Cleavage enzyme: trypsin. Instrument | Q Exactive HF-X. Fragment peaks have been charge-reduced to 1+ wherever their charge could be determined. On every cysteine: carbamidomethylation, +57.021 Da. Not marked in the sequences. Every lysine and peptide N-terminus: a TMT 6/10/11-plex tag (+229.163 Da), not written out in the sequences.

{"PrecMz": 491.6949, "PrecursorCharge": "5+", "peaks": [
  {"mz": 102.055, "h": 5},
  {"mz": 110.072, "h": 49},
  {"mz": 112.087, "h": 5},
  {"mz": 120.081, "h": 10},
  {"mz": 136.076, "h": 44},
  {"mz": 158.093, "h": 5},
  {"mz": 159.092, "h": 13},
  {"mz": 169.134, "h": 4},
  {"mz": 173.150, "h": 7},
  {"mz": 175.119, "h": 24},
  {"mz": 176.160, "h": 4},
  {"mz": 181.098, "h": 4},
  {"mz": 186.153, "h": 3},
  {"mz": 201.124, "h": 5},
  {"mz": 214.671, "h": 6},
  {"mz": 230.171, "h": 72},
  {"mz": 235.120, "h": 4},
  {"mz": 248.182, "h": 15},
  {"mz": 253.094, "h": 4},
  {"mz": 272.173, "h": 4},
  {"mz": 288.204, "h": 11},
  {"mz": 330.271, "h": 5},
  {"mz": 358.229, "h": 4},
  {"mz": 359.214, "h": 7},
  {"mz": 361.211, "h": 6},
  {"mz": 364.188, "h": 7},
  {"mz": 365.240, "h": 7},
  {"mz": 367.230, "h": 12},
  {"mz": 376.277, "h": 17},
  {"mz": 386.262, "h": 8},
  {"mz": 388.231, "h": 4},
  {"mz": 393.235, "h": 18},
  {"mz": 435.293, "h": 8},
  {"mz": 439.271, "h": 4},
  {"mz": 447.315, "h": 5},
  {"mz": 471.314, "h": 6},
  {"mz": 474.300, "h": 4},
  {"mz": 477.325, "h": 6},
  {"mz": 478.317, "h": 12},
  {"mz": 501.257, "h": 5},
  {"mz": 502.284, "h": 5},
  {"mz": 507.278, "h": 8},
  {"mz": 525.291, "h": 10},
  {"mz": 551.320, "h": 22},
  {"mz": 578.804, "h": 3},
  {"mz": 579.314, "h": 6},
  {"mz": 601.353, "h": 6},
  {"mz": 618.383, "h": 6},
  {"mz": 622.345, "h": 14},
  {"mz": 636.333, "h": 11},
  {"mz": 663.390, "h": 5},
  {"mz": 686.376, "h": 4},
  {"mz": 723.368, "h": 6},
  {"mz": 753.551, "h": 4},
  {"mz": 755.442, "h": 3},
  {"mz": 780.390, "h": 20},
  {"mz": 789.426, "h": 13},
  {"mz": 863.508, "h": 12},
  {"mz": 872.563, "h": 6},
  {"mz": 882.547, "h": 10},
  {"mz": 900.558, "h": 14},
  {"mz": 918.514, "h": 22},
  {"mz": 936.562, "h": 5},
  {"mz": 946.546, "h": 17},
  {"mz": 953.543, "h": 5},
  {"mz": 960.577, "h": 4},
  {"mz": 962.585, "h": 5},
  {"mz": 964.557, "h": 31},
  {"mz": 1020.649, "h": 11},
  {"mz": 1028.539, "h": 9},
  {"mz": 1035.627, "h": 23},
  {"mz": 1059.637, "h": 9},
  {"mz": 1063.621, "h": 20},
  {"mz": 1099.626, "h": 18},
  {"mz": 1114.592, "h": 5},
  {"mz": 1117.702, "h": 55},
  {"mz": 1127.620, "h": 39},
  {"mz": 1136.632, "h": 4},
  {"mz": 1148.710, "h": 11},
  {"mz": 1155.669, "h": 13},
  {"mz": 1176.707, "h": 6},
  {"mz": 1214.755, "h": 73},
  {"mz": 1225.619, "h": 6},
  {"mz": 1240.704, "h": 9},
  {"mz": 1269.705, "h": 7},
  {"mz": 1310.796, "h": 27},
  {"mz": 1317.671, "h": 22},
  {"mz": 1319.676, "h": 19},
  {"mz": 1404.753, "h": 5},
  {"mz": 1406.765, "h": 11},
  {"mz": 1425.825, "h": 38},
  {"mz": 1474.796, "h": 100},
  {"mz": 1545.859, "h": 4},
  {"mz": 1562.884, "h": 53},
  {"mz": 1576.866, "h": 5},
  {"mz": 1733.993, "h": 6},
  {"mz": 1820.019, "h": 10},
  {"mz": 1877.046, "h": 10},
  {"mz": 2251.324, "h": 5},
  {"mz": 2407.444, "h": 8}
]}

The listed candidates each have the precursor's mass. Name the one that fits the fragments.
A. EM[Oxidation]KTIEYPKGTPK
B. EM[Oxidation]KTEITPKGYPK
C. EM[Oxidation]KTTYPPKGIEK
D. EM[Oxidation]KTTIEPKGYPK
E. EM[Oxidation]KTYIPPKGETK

Chosen: E (EM[Oxidation]KTYIPPKGETK). Totals of matched b and y ions: 4 for A, 5 for B, 4 for C, 5 for D and 11 for E.

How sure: 0.99
Fragment assignments:
376.277 → y1
477.325 → y2
663.390 → y4
1020.649 → y5
1117.702 → y6
1214.755 → y7
359.214 → b1
863.508 → b3
964.557 → b4
1127.620 → b5
1240.704 → b6
900.558 → b4-CH4SO
946.546 → b4-H2O
1063.621 → b5-CH4SO
1176.707 → b6-CH4SO
936.562 → a4
1099.626 → a5
102.055 → imm. E
136.076 → imm. Y
230.171 → cleaved tag